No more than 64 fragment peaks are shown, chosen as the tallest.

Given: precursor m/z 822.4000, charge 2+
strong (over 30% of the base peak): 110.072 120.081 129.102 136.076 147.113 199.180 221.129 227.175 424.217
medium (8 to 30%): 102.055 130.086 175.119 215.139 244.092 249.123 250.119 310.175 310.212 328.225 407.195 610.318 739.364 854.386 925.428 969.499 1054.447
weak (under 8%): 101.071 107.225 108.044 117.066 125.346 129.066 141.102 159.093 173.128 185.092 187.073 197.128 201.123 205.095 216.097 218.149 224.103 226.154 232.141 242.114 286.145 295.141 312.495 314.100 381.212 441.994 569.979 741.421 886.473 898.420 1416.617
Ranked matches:
* LITFNEADESVNYK picked at isotope +1	probable, 85%
* another sequence or form	unlikely, 15%
Modifications: none | Molecular formula: C73H111N17O26 | Theoretical neutral mass: 1641.7886 Da | Intensity explained: 73% | Cleavages seen: 9 of 13
Labelled peaks: 147.113 y1; 310.175 y2; 424.217 y3; 610.318 y5; 739.364 y6; 854.386 y7; 925.428 y8; 1416.617 y12; 227.175 b2; 328.225 b3; 129.102 y1-H2O; 130.086 y1-NH3; 407.195 y3-NH3; 310.212 b3-H2O; 199.180 a2; 197.128 int IT-H2O; 215.139 int IT; 216.097 int NE-CO; 221.129 int TF-CO; 244.092 int NE; 249.123 int TF; 102.055 E immonium; 120.081 F immonium; 136.076 Y immonium

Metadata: Sampled organism(s): Homo sapiens. Experimental condition: material: fibroblast cells; treatment: interleukin 1-beta; extract: nuclear protein fraction; method: data-dependent LC-MS/MS, Q Exactive, label-free. Digestion of the proteins employed trypsin. Fragmentation method: HCD.